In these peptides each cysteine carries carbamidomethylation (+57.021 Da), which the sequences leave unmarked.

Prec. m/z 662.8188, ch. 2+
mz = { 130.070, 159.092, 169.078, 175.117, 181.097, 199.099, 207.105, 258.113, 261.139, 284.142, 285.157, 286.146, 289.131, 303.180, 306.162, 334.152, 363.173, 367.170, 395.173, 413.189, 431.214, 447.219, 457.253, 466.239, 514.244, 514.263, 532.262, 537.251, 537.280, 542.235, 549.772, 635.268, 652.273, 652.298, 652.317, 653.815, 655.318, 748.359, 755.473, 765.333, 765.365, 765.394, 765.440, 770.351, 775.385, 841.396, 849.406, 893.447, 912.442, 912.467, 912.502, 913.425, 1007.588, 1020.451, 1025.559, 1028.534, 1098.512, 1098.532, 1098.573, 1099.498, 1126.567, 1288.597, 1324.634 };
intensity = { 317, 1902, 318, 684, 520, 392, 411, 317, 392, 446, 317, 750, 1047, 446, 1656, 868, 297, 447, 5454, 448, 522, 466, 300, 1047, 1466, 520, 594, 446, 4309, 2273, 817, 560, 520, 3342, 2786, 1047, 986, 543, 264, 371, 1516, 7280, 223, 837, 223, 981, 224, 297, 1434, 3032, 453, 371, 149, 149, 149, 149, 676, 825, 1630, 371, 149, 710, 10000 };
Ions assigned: [(175.117, "y1 +R"), (303.180, "y2 +Q"), (466.239, "y3 +Y"), (537.280, "y4 +A"), (652.298, "y5 +D"), (765.394, "y6 +L"), (912.467, "y7 +F"), (1098.532, "y8 +W"), (549.772, "y8 2+"), (413.189, "b3 +EPW"), (286.146, "y2-NH3"), (635.268, "y5-NH3"), (748.359, "y6-NH3"), (395.173, "b3-H2O"), (542.235, "b4-H2O"), (655.318, "b5-H2O"), (770.351, "b6-H2O"), (841.396, "b7-H2O"), (653.815, "parent-H2O 2+"), (1324.634, "parent"), (284.142, "PW internal"), (306.162, "WF-CO internal"), (334.152, "WF internal"), (363.173, "AYQ internal"), (431.214, "PWF internal"), (447.219, "FLDA internal"), (159.092, "imm(W)")]
Match: EPWFLDAYQR
Probability: 99%
Not ruled out: none close
Cleavages seen: 8 of 9
Measured neutral mass: 1323.623 Da
Order not fixed by the main ion series: E1-P2

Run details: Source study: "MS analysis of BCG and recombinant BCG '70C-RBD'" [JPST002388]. Proteins were subjected to digestion with trypsin. The spectra were recorded on TripleTOF 5600.